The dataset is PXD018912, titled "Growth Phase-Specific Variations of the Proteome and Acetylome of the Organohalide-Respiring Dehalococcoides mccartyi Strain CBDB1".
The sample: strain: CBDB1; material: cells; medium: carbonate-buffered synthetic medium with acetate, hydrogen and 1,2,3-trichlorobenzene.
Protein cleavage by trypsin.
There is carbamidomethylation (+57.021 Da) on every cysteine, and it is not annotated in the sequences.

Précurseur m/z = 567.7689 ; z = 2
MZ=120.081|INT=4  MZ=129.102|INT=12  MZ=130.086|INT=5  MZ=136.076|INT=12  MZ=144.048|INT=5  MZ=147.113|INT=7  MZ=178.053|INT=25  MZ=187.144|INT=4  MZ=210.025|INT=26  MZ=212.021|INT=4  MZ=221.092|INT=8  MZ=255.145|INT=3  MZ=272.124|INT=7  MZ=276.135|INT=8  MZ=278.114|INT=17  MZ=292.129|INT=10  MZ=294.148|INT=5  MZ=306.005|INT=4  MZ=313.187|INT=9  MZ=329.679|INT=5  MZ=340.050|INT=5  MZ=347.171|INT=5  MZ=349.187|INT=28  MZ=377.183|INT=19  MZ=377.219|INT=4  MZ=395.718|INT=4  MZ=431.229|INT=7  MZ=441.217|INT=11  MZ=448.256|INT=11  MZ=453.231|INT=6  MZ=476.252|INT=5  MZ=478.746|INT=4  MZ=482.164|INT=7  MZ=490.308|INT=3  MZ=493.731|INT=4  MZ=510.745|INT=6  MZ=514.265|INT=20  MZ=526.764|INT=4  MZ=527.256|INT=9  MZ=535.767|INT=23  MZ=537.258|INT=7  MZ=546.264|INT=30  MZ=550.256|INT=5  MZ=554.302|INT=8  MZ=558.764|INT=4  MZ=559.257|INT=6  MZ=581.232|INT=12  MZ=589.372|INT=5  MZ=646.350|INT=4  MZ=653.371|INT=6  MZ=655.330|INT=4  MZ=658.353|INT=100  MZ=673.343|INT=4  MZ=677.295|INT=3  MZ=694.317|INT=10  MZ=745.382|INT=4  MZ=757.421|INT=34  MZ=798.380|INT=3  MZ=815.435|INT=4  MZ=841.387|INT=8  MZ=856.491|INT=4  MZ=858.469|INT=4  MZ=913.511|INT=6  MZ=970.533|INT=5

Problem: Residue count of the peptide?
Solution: It has 9 residues.

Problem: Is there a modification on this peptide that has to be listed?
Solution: Yes - carbamylation on the N-terminus and oxidation on M8.

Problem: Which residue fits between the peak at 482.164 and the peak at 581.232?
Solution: The separation is 99.068, consistent with valine (V) at residue mass 99.068.

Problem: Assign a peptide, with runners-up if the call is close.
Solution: (carb)-ADDHVIFM(ox)K (highly likely)

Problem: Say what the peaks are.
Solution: y1 = 147.113, y2 = 294.148, y3 = 441.217, y4 = 554.302, y5 = 653.371, y6 2+ = 395.718, y7 2+ = 453.231, y8 2+ = 510.745, b4 = 482.164, b5 = 581.232, b6 = 694.317, b7 = 841.387, y1-H2O = 129.102, y1-NH3 = 130.086, y3-CH4SO = 377.219, y5-CH4SO = 589.372, y8-CH4SO 2+ = 478.746, precursor-CH4SO 2+ = 535.767, precursor-H2O 2+ = 558.764, precursor-NH3 2+ = 559.257, imm(F) = 120.081

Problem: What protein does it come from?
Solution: Bifunctional chorismate mutase/prephenate dehydratase (pheA, A0A916KLX1), residues 338 to 346.